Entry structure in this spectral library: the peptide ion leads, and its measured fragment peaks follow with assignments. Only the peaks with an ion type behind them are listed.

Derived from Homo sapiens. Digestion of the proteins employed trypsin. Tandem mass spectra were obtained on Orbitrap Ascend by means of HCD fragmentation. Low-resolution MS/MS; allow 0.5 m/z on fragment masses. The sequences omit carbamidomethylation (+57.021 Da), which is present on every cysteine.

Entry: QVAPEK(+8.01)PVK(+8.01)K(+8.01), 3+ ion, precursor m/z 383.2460
137.12 ... 1.00 (y1-H2O)
425.25 ... 0.34 (y7++)
487.35 ... 0.29 (y4)
155.14 ... 0.25 (y1)
281.22 ... 0.19 (b3-H2O)
469.37 ... 0.15 (y4-H2O)
623.51 ... 0.14 (y5)
210.04 ... 0.14 (b2-H2O)
752.64 ... 0.14 (y6)
291.21 ... 0.13 (y2)
507.29 ... 0.09 (b5-H2O)
244.14 ... 0.09 (y4++)
849.54 ... 0.06 (y7)
390.25 ... 0.04 (y3)
ID confidence: 99%